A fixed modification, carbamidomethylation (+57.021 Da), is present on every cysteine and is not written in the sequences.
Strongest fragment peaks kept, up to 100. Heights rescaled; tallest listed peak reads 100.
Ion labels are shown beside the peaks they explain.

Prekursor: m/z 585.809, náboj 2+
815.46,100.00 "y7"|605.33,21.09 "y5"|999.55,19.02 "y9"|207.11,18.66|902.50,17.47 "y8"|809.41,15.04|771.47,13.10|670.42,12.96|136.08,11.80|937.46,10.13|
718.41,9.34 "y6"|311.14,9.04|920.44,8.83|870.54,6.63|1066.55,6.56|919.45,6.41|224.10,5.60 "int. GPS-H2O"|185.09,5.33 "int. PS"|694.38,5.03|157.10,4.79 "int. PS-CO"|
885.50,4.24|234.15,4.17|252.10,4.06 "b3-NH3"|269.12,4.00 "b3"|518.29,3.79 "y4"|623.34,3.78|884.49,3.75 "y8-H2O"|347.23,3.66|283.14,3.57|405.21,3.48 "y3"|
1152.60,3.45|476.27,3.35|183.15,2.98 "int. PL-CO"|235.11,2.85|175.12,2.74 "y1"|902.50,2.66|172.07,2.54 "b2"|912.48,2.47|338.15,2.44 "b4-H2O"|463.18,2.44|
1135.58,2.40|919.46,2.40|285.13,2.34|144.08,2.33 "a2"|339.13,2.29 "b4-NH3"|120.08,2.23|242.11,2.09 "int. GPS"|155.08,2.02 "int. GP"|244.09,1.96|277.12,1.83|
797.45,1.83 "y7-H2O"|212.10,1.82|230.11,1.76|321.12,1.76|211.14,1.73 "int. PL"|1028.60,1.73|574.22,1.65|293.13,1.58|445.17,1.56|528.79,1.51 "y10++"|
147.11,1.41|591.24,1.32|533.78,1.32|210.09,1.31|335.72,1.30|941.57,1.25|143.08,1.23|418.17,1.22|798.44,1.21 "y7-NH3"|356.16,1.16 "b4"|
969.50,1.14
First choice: NGPSPLSLTER
Match confidence: firm
PTMs: none
Formula: C49H83N15O18
Intensity explained: 54%
Source protein: WD repeat and HMG-box DNA-binding protein 1 (LOC113502160, A0A7E5WFA3)
Position in protein: 835-845
Taxon: Trichoplusia ni
Neutral mass: 1169.603 Da
Residues the ladder does not order: T9-E10

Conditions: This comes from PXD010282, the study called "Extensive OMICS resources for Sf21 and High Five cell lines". The study's record names Spodoptera frugiperda and Trichoplusia ni. Experimental condition: strain: High Five; material: cells; extract: tryptic peptides, high pH reversed-phase prefractionated; method: MaxQuant Andromeda peak list, HCD FTMS. The peptides come from proteins digested with trypsin. Where isotope peaks gave a fragment's charge, it was converted to its singly charged m/z.